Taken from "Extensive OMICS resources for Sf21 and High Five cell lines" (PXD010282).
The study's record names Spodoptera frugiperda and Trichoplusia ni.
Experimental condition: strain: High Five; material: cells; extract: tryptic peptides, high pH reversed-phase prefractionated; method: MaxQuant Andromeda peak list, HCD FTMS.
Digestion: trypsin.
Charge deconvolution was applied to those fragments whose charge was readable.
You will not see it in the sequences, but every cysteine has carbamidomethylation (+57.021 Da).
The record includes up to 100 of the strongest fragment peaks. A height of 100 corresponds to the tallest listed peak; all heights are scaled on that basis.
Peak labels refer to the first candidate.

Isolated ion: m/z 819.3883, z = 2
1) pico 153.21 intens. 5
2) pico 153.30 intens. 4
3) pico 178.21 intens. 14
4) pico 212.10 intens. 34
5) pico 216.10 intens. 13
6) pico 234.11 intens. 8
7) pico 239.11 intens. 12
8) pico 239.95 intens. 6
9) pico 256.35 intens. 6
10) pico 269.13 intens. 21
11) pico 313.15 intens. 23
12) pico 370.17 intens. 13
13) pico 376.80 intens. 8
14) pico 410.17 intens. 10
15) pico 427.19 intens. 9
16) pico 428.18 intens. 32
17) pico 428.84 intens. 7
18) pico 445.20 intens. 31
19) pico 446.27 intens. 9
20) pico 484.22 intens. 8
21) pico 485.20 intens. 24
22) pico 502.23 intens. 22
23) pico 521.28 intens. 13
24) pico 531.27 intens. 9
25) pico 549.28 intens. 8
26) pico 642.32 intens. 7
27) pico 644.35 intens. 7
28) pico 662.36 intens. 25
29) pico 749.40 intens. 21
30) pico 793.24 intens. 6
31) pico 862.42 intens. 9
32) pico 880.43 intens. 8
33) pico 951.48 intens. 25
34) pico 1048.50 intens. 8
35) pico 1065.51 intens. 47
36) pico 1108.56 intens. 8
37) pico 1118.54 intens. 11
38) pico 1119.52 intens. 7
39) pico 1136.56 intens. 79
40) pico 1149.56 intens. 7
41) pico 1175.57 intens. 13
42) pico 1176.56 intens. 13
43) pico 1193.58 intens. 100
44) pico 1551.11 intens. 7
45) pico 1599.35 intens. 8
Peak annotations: y2 at 234.11 | y4 at 445.20 | y5 at 502.23 | b2 at 239.11 | b6 at 549.28 | b7 at 662.36 | b8 at 749.40 | b9 at 880.43 | b10 at 951.48 | b11 at 1065.51 | b12 at 1136.56 | b13 at 1193.58 | y2-18 at 216.10 | y4-18 at 427.19 | y4-17 at 428.18 | y5-18 at 484.22 | y5-17 at 485.20 | b6-18 at 531.27 | b7-18 at 644.35 | b9-18 at 862.42 | b11-17 at 1048.50 | b12-18 at 1118.54 | b12-17 at 1119.52 | b13-18 at 1175.57 | b13-17 at 1176.56 | a6 at 521.28 | a12 at 1108.56 | internal-PN at 212.10 | internal-GPN at 269.13 | internal-PNT at 313.15 | internal-GPNT at 370.17
Candidates, best first:
- HTGPGVLSMANAGPNTN | near certain, 99%
Modified residues: none
Elemental formula: C67H108N22O24S
Explained intensity: 86%
Backbone bonds with an ion: 10 of 16
Measured neutral mass: 1636.762 Da